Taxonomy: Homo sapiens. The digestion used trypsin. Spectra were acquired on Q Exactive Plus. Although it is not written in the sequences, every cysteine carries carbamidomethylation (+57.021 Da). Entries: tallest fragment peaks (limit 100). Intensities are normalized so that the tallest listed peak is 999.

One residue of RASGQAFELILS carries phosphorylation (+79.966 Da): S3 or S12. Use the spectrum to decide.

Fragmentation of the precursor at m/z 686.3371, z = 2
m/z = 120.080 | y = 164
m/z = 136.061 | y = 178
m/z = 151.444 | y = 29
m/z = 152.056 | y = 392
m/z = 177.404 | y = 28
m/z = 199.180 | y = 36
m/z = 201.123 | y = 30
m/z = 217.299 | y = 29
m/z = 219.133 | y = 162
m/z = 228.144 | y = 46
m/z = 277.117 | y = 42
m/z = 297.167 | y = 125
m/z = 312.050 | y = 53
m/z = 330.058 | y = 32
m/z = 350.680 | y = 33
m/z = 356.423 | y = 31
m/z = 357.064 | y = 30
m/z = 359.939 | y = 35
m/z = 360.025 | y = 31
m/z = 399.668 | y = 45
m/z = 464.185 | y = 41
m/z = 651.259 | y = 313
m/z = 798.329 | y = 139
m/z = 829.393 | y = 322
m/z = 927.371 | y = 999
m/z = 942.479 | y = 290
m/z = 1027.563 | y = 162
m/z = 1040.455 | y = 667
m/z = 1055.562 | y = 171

The ions y2 at 219.133, b6 at 651.259 and b8 at 927.371 fit S3 and not S12. S3 bears the modification, and the peptide is RAS[Phospho]GQAFELILS.

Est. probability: 99%
Peak identities: 120.08 -> imm(F), 201.12 -> y2-H2O, 219.13 -> y2, 228.14 -> b2, 277.12 -> int FE, 297.17 -> b3-H3PO4, 350.68 -> b7-H3PO4++, 399.67 -> b7++, 464.19 -> b8++, 651.26 -> b6, 798.33 -> b7, 829.39 -> b8-H3PO4, 927.37 -> b8, 942.48 -> b9-H3PO4, 1040.46 -> b9, 1055.56 -> b10-H3PO4